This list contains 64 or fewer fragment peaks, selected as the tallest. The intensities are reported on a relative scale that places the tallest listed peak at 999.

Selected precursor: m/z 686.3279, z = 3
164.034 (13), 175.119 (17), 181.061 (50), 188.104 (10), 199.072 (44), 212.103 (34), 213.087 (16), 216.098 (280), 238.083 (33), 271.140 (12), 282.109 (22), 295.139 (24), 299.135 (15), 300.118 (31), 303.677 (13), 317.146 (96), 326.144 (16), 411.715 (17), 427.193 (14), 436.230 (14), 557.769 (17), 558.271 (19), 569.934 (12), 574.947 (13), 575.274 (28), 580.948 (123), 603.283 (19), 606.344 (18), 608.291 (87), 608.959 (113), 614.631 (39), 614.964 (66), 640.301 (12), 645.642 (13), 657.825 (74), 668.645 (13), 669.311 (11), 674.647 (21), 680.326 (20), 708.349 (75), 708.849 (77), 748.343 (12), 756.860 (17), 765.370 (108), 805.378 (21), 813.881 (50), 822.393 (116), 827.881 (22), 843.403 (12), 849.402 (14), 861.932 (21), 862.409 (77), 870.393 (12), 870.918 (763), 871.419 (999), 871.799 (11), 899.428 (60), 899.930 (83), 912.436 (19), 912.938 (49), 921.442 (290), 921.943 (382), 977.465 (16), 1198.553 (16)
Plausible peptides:
1. SQTPNNTVTYESER(me)GGFR (99%)
PTMs: methylation on R14
Elemental formula: C86H133N27O32
Share of listed intensity explained: 84%
Bonds covered: 12 of 17
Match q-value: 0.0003
Protein match: E3 ubiquitin-protein ligase RLIM (RLIM, Q9NVW2)
Residues: 347-364
Precursor neutral mass: 2055.962 Da
Order taken from the database: S1-Q2, Y10-E11, S12-E13, G15-F17
Matched peaks:
- y1, 175.12
- y4, 436.23
- y5, 606.34
- y5²⁺, 303.68
- y7²⁺, 411.72
- y9²⁺, 557.77
- y10²⁺, 608.29
- y11²⁺, 657.83
- y12²⁺, 708.35
- y13²⁺, 765.37
- y14²⁺, 822.39
- y15²⁺, 870.92
- y15³⁺, 580.95
- y16²⁺, 921.44
- y16³⁺, 614.63
- b2, 216.10
- b3, 317.15
- y10-NH3, 1198.55
- y13-NH3²⁺, 756.86
- y14-NH3²⁺, 813.88
- y15-NH3²⁺, 862.41
- y16-H2O²⁺, 912.44
- b2-NH3, 199.07
- b3-H2O, 299.14
- b3-NH3, 300.12
- a2, 188.10
- parent-H2O³⁺, 680.33
- int PN, 212.10
- int PNN, 326.14
- int TPNN, 427.19
- y9²⁺ M+1, 558.27
- y16³⁺ M+1, 614.96
- y12²⁺ M+1, 708.85
- y15²⁺ M+1, 871.42
- y16²⁺ M+1, 921.94

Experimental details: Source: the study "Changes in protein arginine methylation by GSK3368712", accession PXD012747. Species of origin: Homo sapiens. Digest: trypsin. Ions fragmented via HCD.